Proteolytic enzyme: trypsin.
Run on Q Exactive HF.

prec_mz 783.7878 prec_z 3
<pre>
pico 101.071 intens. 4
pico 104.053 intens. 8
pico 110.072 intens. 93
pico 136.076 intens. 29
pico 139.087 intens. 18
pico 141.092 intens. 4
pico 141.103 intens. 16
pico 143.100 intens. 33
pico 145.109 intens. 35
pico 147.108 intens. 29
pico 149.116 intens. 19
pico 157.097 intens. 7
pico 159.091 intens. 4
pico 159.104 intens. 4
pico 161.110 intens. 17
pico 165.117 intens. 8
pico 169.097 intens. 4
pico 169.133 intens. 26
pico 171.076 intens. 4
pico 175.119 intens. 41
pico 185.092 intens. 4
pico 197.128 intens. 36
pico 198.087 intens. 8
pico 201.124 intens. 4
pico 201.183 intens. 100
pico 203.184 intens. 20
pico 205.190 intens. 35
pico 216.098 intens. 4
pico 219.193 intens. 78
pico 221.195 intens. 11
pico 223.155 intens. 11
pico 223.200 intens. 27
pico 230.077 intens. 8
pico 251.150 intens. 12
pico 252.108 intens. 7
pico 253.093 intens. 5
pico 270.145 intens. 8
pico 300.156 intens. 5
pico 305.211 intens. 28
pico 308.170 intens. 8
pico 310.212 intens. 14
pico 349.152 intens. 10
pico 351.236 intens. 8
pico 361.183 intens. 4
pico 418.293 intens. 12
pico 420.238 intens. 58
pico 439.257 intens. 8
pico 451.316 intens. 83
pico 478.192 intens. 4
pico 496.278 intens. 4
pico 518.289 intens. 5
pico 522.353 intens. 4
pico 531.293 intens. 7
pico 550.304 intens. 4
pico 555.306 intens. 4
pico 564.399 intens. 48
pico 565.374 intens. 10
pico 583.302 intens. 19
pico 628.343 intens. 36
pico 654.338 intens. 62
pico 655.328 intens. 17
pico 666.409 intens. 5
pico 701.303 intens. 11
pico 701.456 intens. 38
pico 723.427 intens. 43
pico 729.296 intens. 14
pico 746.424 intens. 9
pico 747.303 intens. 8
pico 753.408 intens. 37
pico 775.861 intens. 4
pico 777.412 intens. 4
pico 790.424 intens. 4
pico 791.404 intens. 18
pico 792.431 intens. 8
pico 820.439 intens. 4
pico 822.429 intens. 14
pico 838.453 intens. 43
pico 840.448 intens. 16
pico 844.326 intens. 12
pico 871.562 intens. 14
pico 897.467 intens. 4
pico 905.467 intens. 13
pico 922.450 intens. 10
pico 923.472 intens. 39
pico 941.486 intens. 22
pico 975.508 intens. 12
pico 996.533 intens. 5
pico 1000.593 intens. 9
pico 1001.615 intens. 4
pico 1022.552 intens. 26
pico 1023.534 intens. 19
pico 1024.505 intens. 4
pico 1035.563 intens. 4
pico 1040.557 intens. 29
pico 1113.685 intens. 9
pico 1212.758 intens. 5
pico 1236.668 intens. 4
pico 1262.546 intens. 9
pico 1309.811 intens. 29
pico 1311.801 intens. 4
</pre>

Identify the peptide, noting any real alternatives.
1) [+304.2054]-DYAVSTVPVLEGLHLK[+304.2054] (confident, 99%)

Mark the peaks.
110.072 imm(H), 136.076 imm(Y), 300.156 internal LEG, 305.211 intact tag, 308.170 internal GLH, 310.212 internal PVL, 351.236 y3^2, 420.238 b1, 439.257 internal PVLE, 451.316 y1, 496.278 internal PVLEG, 555.306 a2, 564.399 y2, 583.302 b2, 654.338 b3, 701.456 y3, 753.408 b4, 822.429 b5-H2O, 840.448 b5, 871.562 y5, 923.472 b6-H2O, 941.486 b6, 1000.593 y6, 1022.552 b7-H2O, 1040.557 b7, 1113.685 y7, 1212.758 y8, 1236.668 b9, 1309.811 y9

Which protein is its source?
Dimethylarginine dimethylaminohydrolase 1 (A0A3Q1FVU9), residues 86 to 101.